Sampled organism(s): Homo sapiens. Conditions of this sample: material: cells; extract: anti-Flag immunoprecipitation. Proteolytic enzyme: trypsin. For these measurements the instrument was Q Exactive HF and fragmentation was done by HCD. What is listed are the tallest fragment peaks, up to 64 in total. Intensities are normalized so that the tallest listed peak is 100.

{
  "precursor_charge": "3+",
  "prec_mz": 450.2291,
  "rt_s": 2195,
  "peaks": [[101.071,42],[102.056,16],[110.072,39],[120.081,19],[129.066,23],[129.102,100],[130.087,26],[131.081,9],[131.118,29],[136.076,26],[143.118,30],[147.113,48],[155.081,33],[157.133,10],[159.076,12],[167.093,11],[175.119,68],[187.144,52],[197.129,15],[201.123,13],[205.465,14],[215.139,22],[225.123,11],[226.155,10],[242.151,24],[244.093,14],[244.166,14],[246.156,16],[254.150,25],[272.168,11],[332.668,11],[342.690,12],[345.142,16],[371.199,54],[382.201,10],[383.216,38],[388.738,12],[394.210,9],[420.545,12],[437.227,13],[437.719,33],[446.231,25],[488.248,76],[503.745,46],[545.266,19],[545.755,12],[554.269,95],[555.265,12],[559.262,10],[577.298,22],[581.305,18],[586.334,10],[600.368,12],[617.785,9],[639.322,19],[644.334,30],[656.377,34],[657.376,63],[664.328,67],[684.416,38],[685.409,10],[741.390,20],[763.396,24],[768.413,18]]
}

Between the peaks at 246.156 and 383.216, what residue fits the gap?
The gap equals 137.060 and corresponds to histidine (H), which has a residue mass of 137.059.

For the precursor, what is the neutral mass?
A neutral mass of 1347.665 Da follows from (m/z − 1.00728) × 3.

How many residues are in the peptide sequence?
Residues: 12.

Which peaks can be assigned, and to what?
175.119 y1+ +R, 246.156 y2+ +A, 383.216 y3+ +H, 577.298 y4+ +H(cam), 664.328 y5+ +S, 332.668 y5++, 763.396 y6+ +V, 382.201 y6++, 446.231 y7++ +Q, 503.745 y8++ +D, 554.269 y9++ +T, 639.322 y11++ +GL, 129.066 b2+ +AG, 242.151 b3+ +L, 437.227 y7-H2O++, 437.719 y7-NH3++, 545.266 y9-H2O++, 545.755 y9-NH3++, 101.071 a2+, 345.142 TDQ internal, 110.072 imm H

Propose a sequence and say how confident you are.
{"AGLTDQVSH(cam)HAR": "good"}

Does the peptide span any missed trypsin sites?
No missed sites.